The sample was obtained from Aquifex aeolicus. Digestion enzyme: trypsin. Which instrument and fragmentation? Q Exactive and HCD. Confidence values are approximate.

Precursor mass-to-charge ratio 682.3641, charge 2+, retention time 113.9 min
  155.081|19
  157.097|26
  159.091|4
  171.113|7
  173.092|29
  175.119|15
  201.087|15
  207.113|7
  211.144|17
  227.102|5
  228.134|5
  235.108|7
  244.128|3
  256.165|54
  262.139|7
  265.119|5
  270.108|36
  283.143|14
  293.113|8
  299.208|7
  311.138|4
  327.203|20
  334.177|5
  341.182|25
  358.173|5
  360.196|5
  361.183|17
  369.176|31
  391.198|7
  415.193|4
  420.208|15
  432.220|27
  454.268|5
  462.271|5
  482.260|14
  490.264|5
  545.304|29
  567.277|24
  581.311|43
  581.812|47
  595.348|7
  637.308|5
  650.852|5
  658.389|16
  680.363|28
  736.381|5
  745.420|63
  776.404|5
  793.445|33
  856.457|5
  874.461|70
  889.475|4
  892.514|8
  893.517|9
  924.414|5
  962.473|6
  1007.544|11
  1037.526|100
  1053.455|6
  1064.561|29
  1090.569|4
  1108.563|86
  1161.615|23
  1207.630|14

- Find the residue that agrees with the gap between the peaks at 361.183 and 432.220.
  The interval measures 71.037 and matches alanine (A), residue mass 71.037.

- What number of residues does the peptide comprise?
  Its length is 13 residues.

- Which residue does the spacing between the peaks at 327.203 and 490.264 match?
  gap=163.061; residue=tyrosine (Y); residue mass=163.063

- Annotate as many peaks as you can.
  175.119  y1 +R
361.183  y3 +GE
432.220  y4 +A
545.304  y5 +I
658.389  y6 +L
745.420  y7 +S
874.461  y8 +E
1037.526  y9 +Y
1108.563  y10 +A
1207.630  y11 +V
157.097  b2 +GV
256.165  b3 +V
327.203  b4 +A
490.264  b5 +Y
415.193  y4-NH3
856.457  y8-H2O
299.208  a4
462.271  a5
171.113  internal VA
207.113  internal AY-CO
235.108  internal AY
265.119  internal YE-CO
293.113  internal YE
334.177  internal VAY

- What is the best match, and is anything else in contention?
  * GVVAYESLIAGER (prob. 99%)

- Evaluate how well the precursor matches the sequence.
  The deviation from the calculated m/z of 682.3644 is -0.5 ppm.

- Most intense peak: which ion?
  m/z 1037.526 is y9: the last 9 residues (YESLIAGER), charge 1+.

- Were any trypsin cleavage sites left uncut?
  Zero missed sites.